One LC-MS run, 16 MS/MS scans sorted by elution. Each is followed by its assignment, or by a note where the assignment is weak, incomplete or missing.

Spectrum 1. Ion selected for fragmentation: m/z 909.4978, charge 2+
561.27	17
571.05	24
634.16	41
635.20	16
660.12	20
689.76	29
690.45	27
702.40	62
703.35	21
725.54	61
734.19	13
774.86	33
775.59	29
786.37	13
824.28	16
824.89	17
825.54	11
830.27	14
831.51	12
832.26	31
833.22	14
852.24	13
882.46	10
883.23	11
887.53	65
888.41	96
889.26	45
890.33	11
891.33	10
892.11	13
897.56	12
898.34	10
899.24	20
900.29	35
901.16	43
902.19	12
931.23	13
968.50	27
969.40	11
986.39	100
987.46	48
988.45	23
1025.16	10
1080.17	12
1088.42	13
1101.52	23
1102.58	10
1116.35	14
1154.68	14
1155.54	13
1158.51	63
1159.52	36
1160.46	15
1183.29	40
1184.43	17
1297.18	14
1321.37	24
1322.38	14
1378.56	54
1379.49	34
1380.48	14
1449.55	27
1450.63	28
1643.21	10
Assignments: y10+ 986.39 | y9+ 887.53 | y12+ 1158.51 | y7+ 702.40 | y15++ 725.54 | y14+ 1378.56 | y10+ iso1 987.46 | prec-NH3++ 901.16 | y12+ iso1 1159.52 | prec-H2O++ 900.29 | y14+ iso1 1379.49 | y16++ 774.86 | b9+ 832.26 | y14++ 689.76 | y15+ iso1 1450.63 | y10-H2O+ 968.50 | y15+ 1449.55 | y13+ 1321.37 | y11+ 1101.52 | y7+ iso1 703.35 | b7+ 660.12 | y17++ 824.28 | b9+ iso1 833.22 | y13+ iso1 1322.38 | b12+ 1116.35 | y8+ 830.27 | b10+ 931.23 | y10-H2O+ iso1 969.40 | y11+ iso1 1102.58
Top candidate: VAVVAGYGDVGKGSAQALR, 99%
Mods: none | Intensity explained: 59%

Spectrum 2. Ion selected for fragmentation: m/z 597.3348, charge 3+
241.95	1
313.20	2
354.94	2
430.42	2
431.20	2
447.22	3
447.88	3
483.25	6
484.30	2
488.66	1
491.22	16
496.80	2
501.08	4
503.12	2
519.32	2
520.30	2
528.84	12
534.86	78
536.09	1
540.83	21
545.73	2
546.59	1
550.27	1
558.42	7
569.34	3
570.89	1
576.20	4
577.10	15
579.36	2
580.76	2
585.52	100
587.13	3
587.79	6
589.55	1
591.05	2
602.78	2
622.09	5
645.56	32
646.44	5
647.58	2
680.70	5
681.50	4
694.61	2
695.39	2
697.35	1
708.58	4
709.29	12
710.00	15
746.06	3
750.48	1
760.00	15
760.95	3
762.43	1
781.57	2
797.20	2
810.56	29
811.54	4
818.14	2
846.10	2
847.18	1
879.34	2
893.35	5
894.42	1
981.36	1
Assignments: y17-H2O+++ 534.86 | y13++ 645.56 | y17++ 810.56 | y16++ 760.00 | y15++ 709.29 | b6-H2O+ 483.25 | y9+ 893.35 | y9++ 447.22 | y18++ 846.10 | b6-H2O+ iso1 484.30 | b5+ 430.42 | y9+ iso1 894.42
Top candidate: VATTGAPISVPVGHGTLGR, 99%
Mods: none | Intensity explained: 39%

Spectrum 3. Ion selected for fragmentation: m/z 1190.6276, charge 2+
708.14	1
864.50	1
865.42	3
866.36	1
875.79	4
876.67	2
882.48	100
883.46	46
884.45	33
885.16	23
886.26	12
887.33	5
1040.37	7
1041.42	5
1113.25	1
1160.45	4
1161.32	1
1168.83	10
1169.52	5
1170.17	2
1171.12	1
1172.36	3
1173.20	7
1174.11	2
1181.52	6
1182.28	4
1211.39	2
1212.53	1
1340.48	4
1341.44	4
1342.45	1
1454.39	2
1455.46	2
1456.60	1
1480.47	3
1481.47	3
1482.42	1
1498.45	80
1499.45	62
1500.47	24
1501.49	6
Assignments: y8+ 882.48 | b14+ 1498.45 | b14+ iso1 1499.45 | y8+ iso1 883.46 | b10+ 1040.37 | prec-H2O++ 1181.52 | b11+ 1169.52 | b10+ iso1 1041.42 | y12+ 1340.48 | y12+ iso1 1341.44 | y8-NH3+ 865.42 | b14-NH3+ 1481.47 | b14-H2O+ 1480.47 | y13+ 1455.46 | y8-NH3+ iso1 866.36 | b14-NH3+ iso1 1482.42 | y13+ iso1 1456.60
Top candidate: TVTPVDVGRDELTDPNSPLAKR, 60%

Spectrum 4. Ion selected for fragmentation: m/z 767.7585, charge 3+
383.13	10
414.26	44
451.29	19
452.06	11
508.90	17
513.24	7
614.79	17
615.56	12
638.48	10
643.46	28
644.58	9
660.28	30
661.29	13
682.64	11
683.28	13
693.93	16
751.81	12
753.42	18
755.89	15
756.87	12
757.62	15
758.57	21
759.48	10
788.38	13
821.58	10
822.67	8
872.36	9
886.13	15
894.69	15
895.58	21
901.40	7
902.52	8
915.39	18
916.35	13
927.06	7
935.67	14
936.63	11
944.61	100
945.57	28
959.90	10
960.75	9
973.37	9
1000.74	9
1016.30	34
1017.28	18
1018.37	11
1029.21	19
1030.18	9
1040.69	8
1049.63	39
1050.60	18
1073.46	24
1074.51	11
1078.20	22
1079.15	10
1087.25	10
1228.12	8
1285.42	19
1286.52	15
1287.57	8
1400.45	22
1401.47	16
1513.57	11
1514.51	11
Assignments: b17++ 944.61 | y4+ 414.26 | b19++ 1049.63 | y9+ or b9+ 1016.30 | y6+ 660.28 | y12++ or b12++ 643.46 | b10+ 1073.46 | b13+ 1400.45 | b20++ 1078.20 | b12+ or y12+ 1285.42 | y8++ 451.29 | b8+ 915.39 | b9++ or y9++ 508.90 | y11++ 614.79 | b13+ iso1 1401.47 | y13++ 693.93 | b14++ 757.62 | b16++ 894.69 | y7+ 788.38 | b8+ iso1 916.35 | y6+ iso1 661.29 | b14+ 1513.57 | b10+ iso1 1074.51 | b14+ iso1 1514.51 | y18++ 959.90 | b15++ 821.58 | b3+ 383.13 | y17-H2O++ 902.52 | y8+ 901.40 | y5+ 513.24
Top candidate: IIRPSANYTGPDDLKFVPIGK, 99%
Mods: none | Intensity explained: 59%

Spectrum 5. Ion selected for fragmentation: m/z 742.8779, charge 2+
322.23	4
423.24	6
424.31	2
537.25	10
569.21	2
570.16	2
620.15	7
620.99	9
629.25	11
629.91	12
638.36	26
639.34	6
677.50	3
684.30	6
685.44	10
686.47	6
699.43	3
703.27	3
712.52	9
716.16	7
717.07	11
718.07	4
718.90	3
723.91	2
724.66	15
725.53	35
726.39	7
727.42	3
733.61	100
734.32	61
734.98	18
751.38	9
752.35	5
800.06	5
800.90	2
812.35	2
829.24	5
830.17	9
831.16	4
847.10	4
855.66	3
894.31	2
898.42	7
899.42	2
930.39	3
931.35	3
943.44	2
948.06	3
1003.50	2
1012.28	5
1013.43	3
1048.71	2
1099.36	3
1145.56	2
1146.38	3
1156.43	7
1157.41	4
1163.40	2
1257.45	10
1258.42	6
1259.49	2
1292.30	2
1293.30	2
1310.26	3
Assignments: prec-H2O++ 733.61 | y5+ 638.36 | y11++ 629.25 | y11+ 1257.45 | y4+ 537.25 | y6+ 751.38 | y7+ 898.42 | y11+ iso1 1258.42 | y5+ iso1 639.34 | y3+ 423.24 | y6+ iso1 752.35 | y2+ 322.23 | b9-H2O+ 930.39 | y7+ iso1 899.42 | b11+ 1163.40 | b11-H2O+ 1145.56 | b6-H2O+ 569.21
Top candidate: INTGSNFITNTFR, 99%
Mods: none | Intensity explained: 40%

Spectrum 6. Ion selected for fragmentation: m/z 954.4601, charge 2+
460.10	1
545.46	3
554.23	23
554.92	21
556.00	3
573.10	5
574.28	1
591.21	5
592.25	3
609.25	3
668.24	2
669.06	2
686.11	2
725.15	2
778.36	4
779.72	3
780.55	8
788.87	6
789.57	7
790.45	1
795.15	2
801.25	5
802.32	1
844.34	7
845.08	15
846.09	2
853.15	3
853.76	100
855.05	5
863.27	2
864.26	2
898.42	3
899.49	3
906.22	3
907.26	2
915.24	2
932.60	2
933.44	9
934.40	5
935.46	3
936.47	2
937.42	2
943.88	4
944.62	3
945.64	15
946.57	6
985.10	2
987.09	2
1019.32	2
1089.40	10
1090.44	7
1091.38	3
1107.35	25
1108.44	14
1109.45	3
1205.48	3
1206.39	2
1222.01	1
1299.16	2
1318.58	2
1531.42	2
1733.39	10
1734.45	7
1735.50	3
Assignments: y14++ 853.76 | y9+ 1107.35 | y9++ 554.23 | b5-H2O+ 554.92 | prec-H2O++ 945.64 | y9+ iso1 1108.44 | y9-H2O+ 1089.40 | b15+ 1733.39 | b15+ iso1 1734.45 | y13++ 788.87 | b5+ 573.10 | b7+ 801.25 | y4-H2O+ 591.21 | y10-NH3+ 1205.48 | y4+ 609.25 | y7-NH3+ 906.22 | b6-NH3+ 669.06 | b6+ 686.11 | y11-NH3+ 1318.58 | y10-NH3+ iso1 1206.39 | y7-NH3+ iso1 907.26 | y6+ 795.15 | b7+ iso1 802.32 | b5+ iso1 574.28
Top candidate: SDEQIIDALQGEYRDR, 99%
Mods: none | Intensity explained: 65%

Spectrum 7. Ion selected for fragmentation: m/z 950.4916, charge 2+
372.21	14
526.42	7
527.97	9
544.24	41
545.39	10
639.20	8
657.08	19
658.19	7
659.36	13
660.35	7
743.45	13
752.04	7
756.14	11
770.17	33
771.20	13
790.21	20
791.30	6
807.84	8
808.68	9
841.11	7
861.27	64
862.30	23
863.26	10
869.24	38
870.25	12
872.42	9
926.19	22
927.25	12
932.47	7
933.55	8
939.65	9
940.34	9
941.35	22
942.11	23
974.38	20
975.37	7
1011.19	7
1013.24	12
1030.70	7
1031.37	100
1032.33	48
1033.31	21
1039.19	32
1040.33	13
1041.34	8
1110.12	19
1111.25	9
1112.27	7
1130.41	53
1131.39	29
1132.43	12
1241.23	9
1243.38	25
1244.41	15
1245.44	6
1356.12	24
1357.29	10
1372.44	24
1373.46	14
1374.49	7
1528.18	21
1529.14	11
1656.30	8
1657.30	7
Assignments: y10+ 1031.37 | y8+ 861.27 | y11+ 1130.41 | y10+ iso1 1032.33 | y5+ 544.24 | b8+ 869.24 | b7+ 770.17 | b10+ 1039.19 | y11+ iso1 1131.39 | y12+ 1243.38 | y13+ 1372.44 | prec-NH3++ 942.11 | y8+ iso1 862.30 | prec-H2O++ 941.35 | b9+ 926.19 | y9+ 974.38 | y7+ 790.21 | b6+ 657.08 | y12+ iso1 1244.41 | y13+ iso1 1373.46 | y3+ 372.21 | b10+ iso1 1040.33 | y14++ 743.45 | b7+ iso1 771.20 | y6+ 659.36 | b9+ iso1 927.25 | b8+ iso1 870.25 | y10-H2O+ 1013.24 | y5+ iso1 545.39 | b12+ 1241.23 | y16++ 872.42 | b5+ 527.97 | b6-H2O+ 639.20 | y15++ 807.84 | y9+ iso1 975.37 | b7-H2O+ 752.04 | b6+ iso1 658.19 | y6+ iso1 660.35 | a8+ 841.11 | y7+ iso1 791.30
Top candidate: VGEEIEIVGIAMDGDKPK, 99%
Mods: none | Intensity explained: 77%

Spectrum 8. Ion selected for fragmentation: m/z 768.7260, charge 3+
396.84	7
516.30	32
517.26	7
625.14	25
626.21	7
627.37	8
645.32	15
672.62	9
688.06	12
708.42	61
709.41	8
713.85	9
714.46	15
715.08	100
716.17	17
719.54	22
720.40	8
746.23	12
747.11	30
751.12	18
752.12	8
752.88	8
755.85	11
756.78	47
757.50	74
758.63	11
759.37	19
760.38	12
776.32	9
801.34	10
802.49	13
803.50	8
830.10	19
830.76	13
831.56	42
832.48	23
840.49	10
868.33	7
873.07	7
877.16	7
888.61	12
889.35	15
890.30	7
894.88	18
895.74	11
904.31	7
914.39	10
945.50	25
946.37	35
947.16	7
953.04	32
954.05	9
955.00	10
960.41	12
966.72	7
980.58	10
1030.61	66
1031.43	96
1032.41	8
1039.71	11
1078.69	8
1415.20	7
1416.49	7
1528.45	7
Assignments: b20++ 1031.43 | b14++ 708.42 | y16-H2O++ 831.56 | y5+ 516.30 | y18-H2O++ 945.50 | y7-NH3+ 759.37 | b17++ 894.88 | y8+ 889.35 | y6+ 645.32 | b16++ 830.76 | y7-NH3+ iso1 760.38 | y9+ 960.41 | b15-H2O++ 755.85 | y20++ 1039.71 | y16++ 840.49 | b19++ or b10-H2O+ 980.58 | b18-H2O++ 914.39 | y7+ 776.32 | b13++ 672.62 | y6-H2O+ 627.37 | y5+ iso1 517.26 | y8+ iso1 890.30
Top candidate: IIGIDLGTTNSC(cam)VAIMEGNTPK, 90%
Mods: carbamidomethylation on C12 | Intensity explained: 37%

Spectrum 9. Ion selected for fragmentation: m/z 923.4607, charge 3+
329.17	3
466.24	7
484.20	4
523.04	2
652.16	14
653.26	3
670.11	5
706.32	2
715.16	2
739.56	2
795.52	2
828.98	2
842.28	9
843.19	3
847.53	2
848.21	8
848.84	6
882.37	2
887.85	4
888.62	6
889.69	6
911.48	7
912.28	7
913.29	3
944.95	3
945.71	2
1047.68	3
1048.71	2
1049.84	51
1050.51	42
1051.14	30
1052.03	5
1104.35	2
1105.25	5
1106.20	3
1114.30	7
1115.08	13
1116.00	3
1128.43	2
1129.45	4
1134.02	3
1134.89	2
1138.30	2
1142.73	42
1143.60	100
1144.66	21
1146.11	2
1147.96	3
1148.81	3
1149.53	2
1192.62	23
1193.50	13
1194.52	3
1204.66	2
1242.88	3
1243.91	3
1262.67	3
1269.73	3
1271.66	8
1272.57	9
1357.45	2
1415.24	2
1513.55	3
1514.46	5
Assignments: y18++ 1049.84 | y20++ 1142.73 | y21++ 1192.62 | b7-H2O+ 652.16 | y23-H2O+++ 842.28 | y23++ 1271.66 | b5-H2O+ 466.24 | y15++ 887.85 | b5+ 484.20 | b7-H2O+ iso1 653.26 | y16++ 944.95 | y4-NH3+ 329.17
Top candidate: LLGTVGEPINPEAWMWYHTNIGGGR, 90%
Mods: none | Intensity explained: 31%

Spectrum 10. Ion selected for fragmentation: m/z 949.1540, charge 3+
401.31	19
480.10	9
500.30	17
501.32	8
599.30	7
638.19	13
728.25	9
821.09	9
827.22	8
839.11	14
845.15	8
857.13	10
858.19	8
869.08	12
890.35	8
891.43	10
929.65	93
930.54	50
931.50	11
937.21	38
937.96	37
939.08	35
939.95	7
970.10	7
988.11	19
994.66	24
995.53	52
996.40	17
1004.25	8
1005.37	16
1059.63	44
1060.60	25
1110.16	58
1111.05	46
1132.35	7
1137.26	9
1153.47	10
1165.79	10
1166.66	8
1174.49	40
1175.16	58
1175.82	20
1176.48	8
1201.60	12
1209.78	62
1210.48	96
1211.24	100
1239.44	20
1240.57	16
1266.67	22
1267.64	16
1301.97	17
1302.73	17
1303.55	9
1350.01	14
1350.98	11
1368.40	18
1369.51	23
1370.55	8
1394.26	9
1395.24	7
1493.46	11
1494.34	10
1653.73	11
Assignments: y22++ 1210.48 | y17++ 929.65 | y20++ 1110.16 | y19++ 1059.63 | y21++ 1174.49 | y23++ 1266.67 | y24++ 1301.97 | y21-H2O++ 1165.79 | b7+ 728.25 | y23+++ 845.15 | a6+ 599.30
Top candidate: EIAIAETEMPGLMAIREEFAASQPLK, 90%
Mods: none | Intensity explained: 28%

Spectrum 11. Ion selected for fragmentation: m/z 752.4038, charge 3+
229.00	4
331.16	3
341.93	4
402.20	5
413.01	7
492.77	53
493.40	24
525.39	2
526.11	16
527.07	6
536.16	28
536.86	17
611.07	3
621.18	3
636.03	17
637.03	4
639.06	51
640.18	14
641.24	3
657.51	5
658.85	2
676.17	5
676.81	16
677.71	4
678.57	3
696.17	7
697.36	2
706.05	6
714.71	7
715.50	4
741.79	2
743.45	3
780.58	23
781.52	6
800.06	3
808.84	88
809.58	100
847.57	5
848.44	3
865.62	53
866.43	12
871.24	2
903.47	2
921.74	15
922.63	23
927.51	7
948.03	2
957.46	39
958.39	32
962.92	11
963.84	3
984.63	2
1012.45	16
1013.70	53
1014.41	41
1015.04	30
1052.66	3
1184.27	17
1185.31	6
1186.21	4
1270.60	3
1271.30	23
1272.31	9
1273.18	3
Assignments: y15++ 808.84 | y19++ 1013.70 | y16++ 865.62 | y9++ 492.77 | b6+ 639.06 | y18++ 957.46 | y10++ or b10++ 536.16 | y14++ 780.58 | b12+ 1271.30 | b12++ 636.03 | y11+ or b11+ 1184.27 | b19++ 1012.45 | b5+ 526.11 | y17++ 921.74 | b6+ iso1 640.18 | b18++ 962.92 | b12+ iso1 1272.31 | b7+ 696.17 | b4+ 413.01 | y13++ 714.71 | b5+ iso1 527.07 | b3+ 341.93 | b2+ 229.00 | b6-H2O+ 621.18 | b7+ iso1 697.36
Top candidate: DIIAILGMDELSPEDKLAVGR, 99%
Mods: none | Intensity explained: 58%

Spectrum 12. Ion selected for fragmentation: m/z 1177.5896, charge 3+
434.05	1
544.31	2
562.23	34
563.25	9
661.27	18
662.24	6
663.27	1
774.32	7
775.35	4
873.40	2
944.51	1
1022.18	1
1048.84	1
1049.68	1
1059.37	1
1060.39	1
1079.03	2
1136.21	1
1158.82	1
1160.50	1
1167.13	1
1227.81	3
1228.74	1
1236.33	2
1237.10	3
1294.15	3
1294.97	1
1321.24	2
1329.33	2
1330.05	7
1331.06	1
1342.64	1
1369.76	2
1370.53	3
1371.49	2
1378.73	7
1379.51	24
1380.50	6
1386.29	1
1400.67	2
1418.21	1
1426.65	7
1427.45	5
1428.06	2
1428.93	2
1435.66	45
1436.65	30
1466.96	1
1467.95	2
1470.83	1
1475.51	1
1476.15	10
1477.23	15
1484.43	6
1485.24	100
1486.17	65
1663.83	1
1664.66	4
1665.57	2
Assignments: b27++ 1485.24 | b26++ 1435.66 | y6+ 562.23 | b25++ 1379.51 | y7+ 661.27 | b27-H2O++ 1476.15 | y6+ iso1 563.25 | y8+ 774.32 | b24++ 1330.05 | b26-H2O++ 1426.65 | y7+ iso1 662.24 | y8+ iso1 775.35 | b31++ 1664.66 | b23++ 1294.15 | y9+ 873.40 | y6-H2O+ 544.31
Top candidate: VNIEYIDSEELESGHTQVLDSLDAVLVPGGFGK, 90%
Mods: none | Intensity explained: 60%

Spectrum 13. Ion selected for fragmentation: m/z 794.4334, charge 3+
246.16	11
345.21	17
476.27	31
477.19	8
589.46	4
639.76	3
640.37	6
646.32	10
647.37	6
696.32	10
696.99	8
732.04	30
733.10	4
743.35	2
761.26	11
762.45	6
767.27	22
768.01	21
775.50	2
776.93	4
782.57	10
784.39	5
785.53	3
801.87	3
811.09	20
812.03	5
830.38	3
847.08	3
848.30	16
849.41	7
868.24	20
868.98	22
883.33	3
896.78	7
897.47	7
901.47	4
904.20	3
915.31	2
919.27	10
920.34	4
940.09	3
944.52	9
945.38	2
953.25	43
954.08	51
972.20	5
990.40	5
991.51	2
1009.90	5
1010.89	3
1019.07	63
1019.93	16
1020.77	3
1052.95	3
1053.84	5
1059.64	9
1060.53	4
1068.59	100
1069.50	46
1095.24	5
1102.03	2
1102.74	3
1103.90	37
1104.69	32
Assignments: b21++ 1068.59 | b20++ 1019.07 | b19++ 953.25 | b22++ 1103.90 | y4+ 476.27 | b14++ 732.04 | b15++ 767.27 | b16++ 811.09 | b17++ 868.24 | y3+ 345.21 | y8+ 848.30 | y7+ 761.26 | y2+ 246.16 | y6+ 646.32 | b13++ 696.32 | y9+ 919.27 | b19-H2O++ 944.52 | b21-H2O++ 1059.64 | y4+ iso1 477.19 | y8+ iso1 849.41 | y7+ iso1 762.45 | y6+ iso1 647.37 | y10+ 990.40 | y9+ iso1 920.34 | y5+ 589.46 | y9-H2O+ 901.47 | y8-H2O+ 830.38 | y10+ iso1 991.51 | y7-H2O+ 743.35
Top candidate: AEAIRPGVLEEILAASDGIMVAR, 90%
Mods: none | Intensity explained: 63%

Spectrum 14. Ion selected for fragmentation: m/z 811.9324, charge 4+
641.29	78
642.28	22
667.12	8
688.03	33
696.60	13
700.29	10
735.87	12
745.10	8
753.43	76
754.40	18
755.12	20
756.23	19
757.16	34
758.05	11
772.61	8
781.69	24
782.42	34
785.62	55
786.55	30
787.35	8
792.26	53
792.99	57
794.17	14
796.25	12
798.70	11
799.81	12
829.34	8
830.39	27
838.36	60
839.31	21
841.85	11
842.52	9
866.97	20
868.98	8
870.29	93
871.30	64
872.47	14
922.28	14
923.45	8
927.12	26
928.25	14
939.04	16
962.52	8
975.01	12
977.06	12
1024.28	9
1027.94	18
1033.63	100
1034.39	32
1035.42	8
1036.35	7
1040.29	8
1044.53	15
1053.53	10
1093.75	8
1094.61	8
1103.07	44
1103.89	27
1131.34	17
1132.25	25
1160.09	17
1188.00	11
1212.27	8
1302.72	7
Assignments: y9+ 870.29 | y6+ 641.29 | y9+ iso1 871.30 | b17++ 838.36 | y17++ 785.62 | b23++ 1103.07 | y20++ 927.12 | y6+ iso1 642.28 | b18++ 866.97 | b9+ 922.28 | y8-NH3+ 796.25 | b25++ 1188.00 | y18++ 841.85 | b22++ 1053.53 | y11+ 1040.29 | y21++ 962.52 | b9+ iso1 923.45 | b17-H2O++ 829.34
Top candidate: SGTLTYEAVGQLTALGLGQSSAVGIGGDPINGLK, 90%
Mods: none | Intensity explained: 37%

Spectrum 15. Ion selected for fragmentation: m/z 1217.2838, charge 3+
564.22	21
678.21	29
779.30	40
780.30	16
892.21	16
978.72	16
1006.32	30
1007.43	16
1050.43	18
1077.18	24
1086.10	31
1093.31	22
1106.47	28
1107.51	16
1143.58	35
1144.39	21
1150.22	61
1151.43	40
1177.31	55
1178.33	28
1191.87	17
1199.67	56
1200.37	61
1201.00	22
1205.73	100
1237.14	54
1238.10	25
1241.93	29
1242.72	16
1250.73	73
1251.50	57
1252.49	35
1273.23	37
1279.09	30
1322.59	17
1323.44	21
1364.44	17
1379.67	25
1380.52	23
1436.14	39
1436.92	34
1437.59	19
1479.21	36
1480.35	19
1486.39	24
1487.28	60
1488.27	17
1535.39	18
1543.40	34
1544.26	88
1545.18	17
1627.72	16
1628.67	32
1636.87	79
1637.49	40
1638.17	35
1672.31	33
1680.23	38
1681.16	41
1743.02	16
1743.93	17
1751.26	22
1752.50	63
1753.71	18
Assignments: b31++ 1544.26 | b32++ 1636.87 | b25++ 1250.73 | b35++ 1752.50 | b24++ 1200.37 | y11+ 1150.22 | b11+ 1177.31 | y25++ 1237.14 | y16+ 1637.49 | y7+ 779.30 | b29++ 1436.14 | b33++ 1680.23 | b23++ 1143.58 | b22++ 1086.10 | y9+ 1006.32 | b26++ 1279.09 | b25-NH3++ or b25-H2O++ 1241.93 | y6+ 678.21 | b10+ 1106.47 | b11+ iso1 1178.33 | b28++ 1379.67 | b22-H2O++ 1077.18 | b14+ or b30++ 1486.39 | y10+ 1093.31 | y5+ 564.22 | b21++ 1050.43 | b27++ 1322.59 | y13+ 1364.44 | b19++ 978.72 | y9+ iso1 1007.43 | y8+ 892.21 | b32-H2O++ 1627.72 | b10+ iso1 1107.51 | y7+ iso1 780.30
Top candidate: KASQNTLEAYAPVLGELLGGSADLTGSNLTNWSGSK, 99%
Mods: none | Intensity explained: 56%

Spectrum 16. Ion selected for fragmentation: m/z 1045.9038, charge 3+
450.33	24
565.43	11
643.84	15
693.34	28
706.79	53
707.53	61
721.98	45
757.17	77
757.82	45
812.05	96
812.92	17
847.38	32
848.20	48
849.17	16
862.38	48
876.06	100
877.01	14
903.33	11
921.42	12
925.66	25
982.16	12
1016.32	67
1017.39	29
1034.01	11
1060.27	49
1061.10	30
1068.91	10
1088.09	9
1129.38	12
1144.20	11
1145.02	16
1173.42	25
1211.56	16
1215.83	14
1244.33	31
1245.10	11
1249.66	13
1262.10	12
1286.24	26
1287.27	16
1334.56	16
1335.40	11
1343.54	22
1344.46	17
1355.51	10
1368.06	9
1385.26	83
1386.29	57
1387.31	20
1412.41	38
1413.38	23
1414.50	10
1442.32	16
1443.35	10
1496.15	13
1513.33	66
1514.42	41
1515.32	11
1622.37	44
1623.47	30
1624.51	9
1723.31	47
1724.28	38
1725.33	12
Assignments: y18++ 876.06 | y16++ 812.05 | b15++ 757.17 | y10+ 1016.32 | y14++ 706.79 | b10+ or b21++ 1060.27 | y8+ or b8+ 848.20 | b17++ 862.38 | y14+ 1412.41 | y17++ 847.38 | y12+ 1244.33 | y10+ iso1 1017.39 | b13++ 693.34 | b11+ 1173.42 | y19++ 925.66 | y14+ iso1 1413.38 | b27++ 1343.54 | b27-H2O++ 1334.56 | b12++ 643.84 | y11+ 1129.38 | y20++ 982.16 | y23++ or b23++ 1144.20 | y11++ 565.43 | y22++ 1088.09
Top candidate: QYAQATNALVLLVGAPLPADLPAPTTVSSEK, 99%
Mods: none | Intensity explained: 47%

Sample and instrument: The protein sample was treated with trypsin for digestion. Instrument: LTQ Orbitrap. Fragment tolerance: 0.5 m/z.